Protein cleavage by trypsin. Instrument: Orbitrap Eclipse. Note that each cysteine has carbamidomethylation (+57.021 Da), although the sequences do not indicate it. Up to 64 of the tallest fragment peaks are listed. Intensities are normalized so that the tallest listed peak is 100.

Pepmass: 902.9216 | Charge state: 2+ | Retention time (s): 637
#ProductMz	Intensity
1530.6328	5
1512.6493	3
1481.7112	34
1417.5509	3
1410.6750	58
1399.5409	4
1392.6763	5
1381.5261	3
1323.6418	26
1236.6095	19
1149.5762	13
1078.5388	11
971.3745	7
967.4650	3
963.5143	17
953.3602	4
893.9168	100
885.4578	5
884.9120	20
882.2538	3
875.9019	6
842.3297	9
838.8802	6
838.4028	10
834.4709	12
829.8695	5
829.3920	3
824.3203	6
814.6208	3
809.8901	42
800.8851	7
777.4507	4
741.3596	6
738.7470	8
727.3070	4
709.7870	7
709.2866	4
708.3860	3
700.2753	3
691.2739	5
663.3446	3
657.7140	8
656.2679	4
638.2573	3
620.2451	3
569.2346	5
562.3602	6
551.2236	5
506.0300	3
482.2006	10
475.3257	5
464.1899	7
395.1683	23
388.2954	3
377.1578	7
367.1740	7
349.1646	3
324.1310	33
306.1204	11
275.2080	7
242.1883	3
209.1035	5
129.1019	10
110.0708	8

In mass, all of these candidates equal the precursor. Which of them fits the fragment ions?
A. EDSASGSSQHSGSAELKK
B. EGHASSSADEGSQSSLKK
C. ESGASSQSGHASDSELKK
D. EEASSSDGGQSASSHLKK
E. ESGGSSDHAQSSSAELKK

Option B. Matched b and y ion counts: 7 for A, 27 for B, 7 for C, 7 for D and 7 for E.

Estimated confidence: near certain, 99%
Assignments: 110.0708 = imm. H; 129.1019 = y_1-H2O; 209.1035 = internal HA; 242.1883 = internal LK; 275.2080 = y_2; 306.1204 = b_3-H2O; 324.1310 = b_3; 367.1740 = a_4; 377.1578 = b_4-H2O; 388.2954 = y_3; 395.1683 = b_4; 464.1899 = b_5-H2O; 475.3257 = y_4; 482.2006 = b_5; 551.2236 = b_6-H2O; 562.3602 = y_5; 569.2346 = b_6; 638.2573 = b_7-H2O; 656.2679 = b_7; 700.2753 = b_15-H2O++; 727.3070 = b_8; 741.3596 = y_15++; 777.4507 = y_7; 800.8851 = y_16-H2O++; 809.8901 = y_16++; 824.3203 = b_9-H2O; 829.3920 = y_17-H2O++; 829.8695 = b_17++; 834.4709 = y_8; 838.4028 = y_17++; 842.3297 = b_9; 893.9168 = prec-H2O++; 953.3602 = b_10-H2O; 963.5143 = y_9; 971.3745 = b_10; 1078.5388 = y_10; 1149.5762 = y_11; 1236.6095 = y_12; 1323.6418 = y_13; 1392.6763 = y_14-H2O; 1399.5409 = b_15-H2O; 1410.6750 = y_14; 1417.5509 = b_15; 1481.7112 = y_15; 1530.6328 = b_16